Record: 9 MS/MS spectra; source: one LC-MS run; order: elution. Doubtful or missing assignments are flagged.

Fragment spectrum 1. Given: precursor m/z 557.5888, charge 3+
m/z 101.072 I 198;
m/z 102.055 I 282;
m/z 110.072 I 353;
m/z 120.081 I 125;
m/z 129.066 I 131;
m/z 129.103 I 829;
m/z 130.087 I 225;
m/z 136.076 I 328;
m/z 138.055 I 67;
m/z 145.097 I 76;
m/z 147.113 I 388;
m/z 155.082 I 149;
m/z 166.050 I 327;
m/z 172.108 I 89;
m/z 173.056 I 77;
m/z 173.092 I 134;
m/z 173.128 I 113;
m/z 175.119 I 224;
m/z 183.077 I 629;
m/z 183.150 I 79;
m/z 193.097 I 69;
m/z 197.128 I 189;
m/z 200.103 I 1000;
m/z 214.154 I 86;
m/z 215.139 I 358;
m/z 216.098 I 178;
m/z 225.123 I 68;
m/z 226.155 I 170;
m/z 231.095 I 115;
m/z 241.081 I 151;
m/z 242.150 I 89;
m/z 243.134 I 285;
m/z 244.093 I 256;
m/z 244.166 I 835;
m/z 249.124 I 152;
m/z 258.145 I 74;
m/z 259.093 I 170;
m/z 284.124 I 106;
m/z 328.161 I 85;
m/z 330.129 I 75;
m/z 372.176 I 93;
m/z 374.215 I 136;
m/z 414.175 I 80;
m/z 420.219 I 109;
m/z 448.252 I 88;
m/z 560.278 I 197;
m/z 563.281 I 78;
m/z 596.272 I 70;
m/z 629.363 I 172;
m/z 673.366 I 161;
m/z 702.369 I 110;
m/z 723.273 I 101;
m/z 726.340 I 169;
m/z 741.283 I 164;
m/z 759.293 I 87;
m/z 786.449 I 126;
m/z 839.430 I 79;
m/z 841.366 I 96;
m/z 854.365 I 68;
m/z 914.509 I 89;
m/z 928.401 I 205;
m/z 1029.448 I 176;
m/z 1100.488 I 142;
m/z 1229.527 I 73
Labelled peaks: -
Candidate sequences: no peptide assigned
Several fragments fit a peptide of similar m/z: AQQLIADQAR [z=2] - 175.119: y1+; 200.103: b2+; 328.161: b3+; 374.215: y3+; 560.278: y5+; 673.366: y6+; 786.449: y7+; 914.509: y8+

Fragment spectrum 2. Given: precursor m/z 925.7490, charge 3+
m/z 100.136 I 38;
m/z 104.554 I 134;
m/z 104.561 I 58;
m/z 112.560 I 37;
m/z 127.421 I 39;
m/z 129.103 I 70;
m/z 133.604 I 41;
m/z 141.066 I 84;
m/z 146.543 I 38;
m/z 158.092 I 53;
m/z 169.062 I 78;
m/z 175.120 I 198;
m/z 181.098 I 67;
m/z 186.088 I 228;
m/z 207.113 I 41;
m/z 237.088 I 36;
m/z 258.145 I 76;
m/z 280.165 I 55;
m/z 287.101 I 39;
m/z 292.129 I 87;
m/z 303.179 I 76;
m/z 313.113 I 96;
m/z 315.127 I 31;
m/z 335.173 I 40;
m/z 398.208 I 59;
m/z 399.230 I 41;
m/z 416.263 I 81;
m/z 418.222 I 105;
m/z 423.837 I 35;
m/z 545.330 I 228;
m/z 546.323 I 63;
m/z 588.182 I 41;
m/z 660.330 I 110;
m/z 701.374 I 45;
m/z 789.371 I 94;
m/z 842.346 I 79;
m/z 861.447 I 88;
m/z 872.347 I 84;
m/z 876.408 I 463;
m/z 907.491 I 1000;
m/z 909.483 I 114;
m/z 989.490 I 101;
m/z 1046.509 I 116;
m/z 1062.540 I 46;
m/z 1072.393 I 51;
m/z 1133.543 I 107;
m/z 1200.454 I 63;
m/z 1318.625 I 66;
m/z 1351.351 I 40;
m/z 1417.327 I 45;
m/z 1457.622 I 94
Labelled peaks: -
Candidate sequences: not identified

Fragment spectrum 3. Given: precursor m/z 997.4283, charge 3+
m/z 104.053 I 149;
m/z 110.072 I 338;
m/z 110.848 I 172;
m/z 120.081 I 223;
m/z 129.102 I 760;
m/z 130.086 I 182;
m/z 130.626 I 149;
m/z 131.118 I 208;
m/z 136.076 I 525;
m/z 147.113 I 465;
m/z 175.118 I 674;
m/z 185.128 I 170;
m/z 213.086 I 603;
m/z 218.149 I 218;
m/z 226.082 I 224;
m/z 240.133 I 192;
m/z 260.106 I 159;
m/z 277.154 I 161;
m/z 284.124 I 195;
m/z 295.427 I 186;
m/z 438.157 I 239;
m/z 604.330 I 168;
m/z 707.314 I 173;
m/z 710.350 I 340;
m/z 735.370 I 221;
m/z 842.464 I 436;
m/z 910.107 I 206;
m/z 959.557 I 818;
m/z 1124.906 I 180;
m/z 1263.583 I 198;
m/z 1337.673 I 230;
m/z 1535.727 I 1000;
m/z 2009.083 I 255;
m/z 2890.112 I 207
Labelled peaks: -
Candidate sequences: no reliable match

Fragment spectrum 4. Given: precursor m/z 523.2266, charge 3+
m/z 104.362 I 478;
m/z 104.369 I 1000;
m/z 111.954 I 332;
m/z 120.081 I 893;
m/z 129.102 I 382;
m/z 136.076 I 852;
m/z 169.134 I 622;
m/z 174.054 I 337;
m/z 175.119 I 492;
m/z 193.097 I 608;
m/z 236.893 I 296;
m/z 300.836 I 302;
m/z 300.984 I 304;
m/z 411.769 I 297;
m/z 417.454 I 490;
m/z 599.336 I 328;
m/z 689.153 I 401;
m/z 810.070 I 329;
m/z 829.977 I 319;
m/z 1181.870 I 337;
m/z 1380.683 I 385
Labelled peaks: -
Candidate sequences: unknown

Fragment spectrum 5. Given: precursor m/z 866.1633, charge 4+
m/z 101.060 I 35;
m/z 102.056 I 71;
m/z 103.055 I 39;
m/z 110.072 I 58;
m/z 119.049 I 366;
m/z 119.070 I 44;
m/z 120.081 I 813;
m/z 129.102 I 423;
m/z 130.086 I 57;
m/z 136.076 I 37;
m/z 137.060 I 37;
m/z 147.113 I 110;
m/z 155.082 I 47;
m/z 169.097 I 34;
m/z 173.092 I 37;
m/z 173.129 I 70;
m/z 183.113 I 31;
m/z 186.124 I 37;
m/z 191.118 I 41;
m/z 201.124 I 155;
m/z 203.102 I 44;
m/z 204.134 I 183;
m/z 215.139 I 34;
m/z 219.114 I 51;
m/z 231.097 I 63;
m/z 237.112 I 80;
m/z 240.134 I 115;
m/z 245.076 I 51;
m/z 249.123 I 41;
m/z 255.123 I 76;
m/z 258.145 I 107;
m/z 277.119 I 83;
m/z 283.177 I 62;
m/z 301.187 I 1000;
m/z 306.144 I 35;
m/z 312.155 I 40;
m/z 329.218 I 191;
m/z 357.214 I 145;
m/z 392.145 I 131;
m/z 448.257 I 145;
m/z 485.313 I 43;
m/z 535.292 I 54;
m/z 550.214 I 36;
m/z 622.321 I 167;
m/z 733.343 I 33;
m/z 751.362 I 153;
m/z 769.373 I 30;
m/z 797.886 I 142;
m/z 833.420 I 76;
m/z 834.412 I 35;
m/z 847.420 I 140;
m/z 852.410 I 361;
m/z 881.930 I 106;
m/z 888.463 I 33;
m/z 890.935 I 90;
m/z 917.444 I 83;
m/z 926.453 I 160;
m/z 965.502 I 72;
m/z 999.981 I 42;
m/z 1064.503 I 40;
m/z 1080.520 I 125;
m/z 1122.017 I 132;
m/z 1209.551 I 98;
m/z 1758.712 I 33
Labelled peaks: -
Candidate sequences: no confident match

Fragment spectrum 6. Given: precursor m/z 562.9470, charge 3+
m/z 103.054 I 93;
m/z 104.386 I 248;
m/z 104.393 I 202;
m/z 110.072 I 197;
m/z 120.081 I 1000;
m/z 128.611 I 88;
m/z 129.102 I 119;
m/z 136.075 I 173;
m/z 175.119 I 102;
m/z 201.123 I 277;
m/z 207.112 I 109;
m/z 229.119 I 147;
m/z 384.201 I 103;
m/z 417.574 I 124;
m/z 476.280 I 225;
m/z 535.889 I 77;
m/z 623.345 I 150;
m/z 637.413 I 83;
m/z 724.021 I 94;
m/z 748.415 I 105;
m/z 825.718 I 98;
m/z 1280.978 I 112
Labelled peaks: 175.119: y1+ +R; 476.280: y4+ +STL; 623.345: y5+ +F; 384.201: b3+ +FVH; 110.072: imm(H); 120.081: imm(F); 136.075: imm(Y)
Candidate sequences:
1. FVHPEGYSFFSTLR, 90%
Cleavages seen: 4 of 13 | From protein: NAD kinase (nadK, Q7WGH8) | Protein positions: 270-283

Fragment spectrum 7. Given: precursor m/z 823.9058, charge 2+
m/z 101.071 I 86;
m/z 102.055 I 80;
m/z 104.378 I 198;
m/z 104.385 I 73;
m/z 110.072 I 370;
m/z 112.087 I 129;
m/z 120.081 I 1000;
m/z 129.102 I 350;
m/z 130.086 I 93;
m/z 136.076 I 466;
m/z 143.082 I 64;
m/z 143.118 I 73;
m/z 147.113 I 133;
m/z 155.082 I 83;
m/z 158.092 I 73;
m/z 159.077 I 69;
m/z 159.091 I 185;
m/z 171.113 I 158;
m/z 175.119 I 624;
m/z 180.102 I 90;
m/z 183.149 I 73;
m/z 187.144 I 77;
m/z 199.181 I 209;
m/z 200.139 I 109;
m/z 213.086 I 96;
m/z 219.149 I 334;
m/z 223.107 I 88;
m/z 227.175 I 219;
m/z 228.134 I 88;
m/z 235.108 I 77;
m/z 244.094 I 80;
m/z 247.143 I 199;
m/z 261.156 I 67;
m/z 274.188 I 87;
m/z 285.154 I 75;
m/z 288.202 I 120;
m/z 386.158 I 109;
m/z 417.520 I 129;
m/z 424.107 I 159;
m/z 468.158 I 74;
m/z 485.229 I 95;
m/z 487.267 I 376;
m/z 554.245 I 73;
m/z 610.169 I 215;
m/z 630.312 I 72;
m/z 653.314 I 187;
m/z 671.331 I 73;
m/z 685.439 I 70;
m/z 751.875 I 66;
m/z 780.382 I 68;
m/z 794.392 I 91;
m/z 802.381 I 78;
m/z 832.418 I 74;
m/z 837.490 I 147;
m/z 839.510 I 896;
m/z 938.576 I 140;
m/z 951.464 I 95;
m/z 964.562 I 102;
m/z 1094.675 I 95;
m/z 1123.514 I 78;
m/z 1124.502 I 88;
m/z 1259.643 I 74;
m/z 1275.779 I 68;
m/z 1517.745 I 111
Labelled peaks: -
Candidate sequences: not identified

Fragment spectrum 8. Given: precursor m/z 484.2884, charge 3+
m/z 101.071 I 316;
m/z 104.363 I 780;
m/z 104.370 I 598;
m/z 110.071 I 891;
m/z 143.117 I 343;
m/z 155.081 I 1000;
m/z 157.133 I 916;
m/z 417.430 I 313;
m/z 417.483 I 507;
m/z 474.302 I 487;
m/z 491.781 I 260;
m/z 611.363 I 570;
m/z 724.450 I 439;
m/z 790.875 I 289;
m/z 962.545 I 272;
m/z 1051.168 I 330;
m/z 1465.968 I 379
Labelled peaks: 474.302: y4+; 611.363: y5+ +H; 724.450: y6+ +L; 491.781: y8-NH3++; 157.133: a2+; 155.081: internal-PG; 101.071: imm(Q); 110.071: imm(H)
Candidate sequences:
1. ALPGLQFLHVVTR, 90%
Cleavages seen: 3 of 12 | From protein: 1-deoxy-D-xylulose-5-phosphate synthase (dxs, Q7WL37) | Protein positions: 267-279

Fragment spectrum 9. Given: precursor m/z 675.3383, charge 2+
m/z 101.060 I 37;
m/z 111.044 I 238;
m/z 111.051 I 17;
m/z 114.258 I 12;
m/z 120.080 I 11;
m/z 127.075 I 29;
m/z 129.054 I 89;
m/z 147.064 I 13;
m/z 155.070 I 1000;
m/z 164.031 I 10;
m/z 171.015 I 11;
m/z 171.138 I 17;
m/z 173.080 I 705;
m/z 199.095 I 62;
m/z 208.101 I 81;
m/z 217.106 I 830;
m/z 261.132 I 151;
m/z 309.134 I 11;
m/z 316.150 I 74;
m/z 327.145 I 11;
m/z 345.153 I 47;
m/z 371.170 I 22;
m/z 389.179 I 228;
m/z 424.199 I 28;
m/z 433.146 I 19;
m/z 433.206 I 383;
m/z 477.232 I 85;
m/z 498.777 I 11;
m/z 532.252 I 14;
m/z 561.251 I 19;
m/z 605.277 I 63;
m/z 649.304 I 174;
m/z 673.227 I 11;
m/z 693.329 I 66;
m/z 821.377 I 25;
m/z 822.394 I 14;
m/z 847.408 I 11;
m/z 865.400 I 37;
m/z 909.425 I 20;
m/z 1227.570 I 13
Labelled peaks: -
Candidate sequences: no confident match

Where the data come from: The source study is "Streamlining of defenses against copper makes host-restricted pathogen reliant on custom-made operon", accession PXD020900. Organism(s): Bordetella bronchiseptica. Recorded for this sample: material: cells; medium: Stainer-Scholte medium. Enzymatic digestion was performed using trypsin. Mass spectrometer: Q Exactive.